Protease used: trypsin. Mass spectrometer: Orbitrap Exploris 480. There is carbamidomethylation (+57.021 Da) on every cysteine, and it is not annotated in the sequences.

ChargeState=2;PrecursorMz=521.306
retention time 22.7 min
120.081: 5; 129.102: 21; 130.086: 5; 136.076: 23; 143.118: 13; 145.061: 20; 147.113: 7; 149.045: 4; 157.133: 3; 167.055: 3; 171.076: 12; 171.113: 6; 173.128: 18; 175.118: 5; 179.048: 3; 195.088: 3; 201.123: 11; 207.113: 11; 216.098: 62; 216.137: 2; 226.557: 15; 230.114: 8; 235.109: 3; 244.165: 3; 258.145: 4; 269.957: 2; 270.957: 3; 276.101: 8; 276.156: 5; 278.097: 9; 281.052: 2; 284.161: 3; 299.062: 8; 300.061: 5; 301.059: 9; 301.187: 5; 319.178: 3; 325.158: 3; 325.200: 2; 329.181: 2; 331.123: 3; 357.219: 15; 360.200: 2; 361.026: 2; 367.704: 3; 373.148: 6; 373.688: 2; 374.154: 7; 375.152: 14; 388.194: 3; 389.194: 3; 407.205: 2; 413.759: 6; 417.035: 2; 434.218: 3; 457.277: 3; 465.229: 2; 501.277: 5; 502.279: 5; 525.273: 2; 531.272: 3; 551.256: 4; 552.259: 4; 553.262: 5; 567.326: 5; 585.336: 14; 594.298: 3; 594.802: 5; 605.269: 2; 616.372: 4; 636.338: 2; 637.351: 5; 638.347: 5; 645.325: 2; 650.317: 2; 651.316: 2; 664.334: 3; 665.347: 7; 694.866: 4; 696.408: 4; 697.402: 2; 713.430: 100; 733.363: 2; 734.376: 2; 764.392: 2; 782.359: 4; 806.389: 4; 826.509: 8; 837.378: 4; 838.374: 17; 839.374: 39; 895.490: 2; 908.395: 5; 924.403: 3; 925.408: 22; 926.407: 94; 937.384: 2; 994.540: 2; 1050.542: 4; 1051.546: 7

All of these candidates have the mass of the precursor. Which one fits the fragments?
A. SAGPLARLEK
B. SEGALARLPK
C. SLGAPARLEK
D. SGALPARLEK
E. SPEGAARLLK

The answer is D. Matched b and y ions per candidate: 7 for A, 3 for B, 9 for C, 11 for D and 2 for E.

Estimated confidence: almost certain
Matched peaks: y1-H2O at 129.102, y1-NH3 at 130.086, b2 at 145.061, y1 at 147.113, b3 at 216.098, y2-H2O at 258.145, y2 at 276.156, a4 at 301.187, internal-PAR at 325.200, b4 at 329.181, y6²⁺ at 357.219, y7²⁺ at 413.759, internal-PARLE at 567.326, y5 at 616.372, b7-NH3 at 636.338, y6-NH3 at 696.408, y6 at 713.430, y7 at 826.509, b9 at 895.490